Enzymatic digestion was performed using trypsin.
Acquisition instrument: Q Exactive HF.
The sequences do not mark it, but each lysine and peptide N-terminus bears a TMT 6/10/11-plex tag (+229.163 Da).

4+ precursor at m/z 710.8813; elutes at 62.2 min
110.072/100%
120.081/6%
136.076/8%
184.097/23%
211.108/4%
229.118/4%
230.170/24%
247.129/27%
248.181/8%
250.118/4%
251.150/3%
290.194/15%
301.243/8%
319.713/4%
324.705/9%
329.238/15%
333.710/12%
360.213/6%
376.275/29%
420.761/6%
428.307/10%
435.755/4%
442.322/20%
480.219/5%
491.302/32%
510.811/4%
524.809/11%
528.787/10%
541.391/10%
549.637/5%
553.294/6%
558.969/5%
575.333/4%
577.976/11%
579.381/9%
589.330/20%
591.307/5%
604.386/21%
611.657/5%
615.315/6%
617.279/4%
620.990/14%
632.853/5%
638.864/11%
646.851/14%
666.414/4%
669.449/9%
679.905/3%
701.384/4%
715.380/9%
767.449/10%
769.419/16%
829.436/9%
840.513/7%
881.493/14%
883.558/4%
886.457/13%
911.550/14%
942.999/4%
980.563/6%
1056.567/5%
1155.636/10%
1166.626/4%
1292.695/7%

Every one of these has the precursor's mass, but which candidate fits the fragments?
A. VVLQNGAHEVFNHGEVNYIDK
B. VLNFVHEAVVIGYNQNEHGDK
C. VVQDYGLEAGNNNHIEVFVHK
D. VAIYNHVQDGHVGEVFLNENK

Select A (VVLQNGAHEVFNHGEVNYIDK). Number of matched b and y ions: 20 for A, 6 for B, 3 for C and 2 for D.

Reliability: firm
Explained peaks:
- y(1), 376.28
- y(2), 491.30
- y(3), 604.39
- y(4), 767.45
- y(5), 881.49
- y(6), 980.56
- y(8), 1166.63
- b(1), 329.24
- b(2), 428.31
- b(3), 541.39
- b(4), 669.45
- b(6), 840.51
- b(7), 911.55
- b(8)++, 524.81
- b(9)++, 589.33
- b(10)++, 638.86
- b(12)++, 769.42
- b(13)+++, 558.97
- b(14)+++, 577.98
- b(15)+++, 620.99
- b(13)-NH3++, 829.44
- a(1), 301.24
- a(7), 883.56
- int. EV-H2O, 211.11
- int. EV, 229.12
- immonium H, 110.07
- immonium F, 120.08
- immonium Y, 136.08
- cleaved tag, 230.17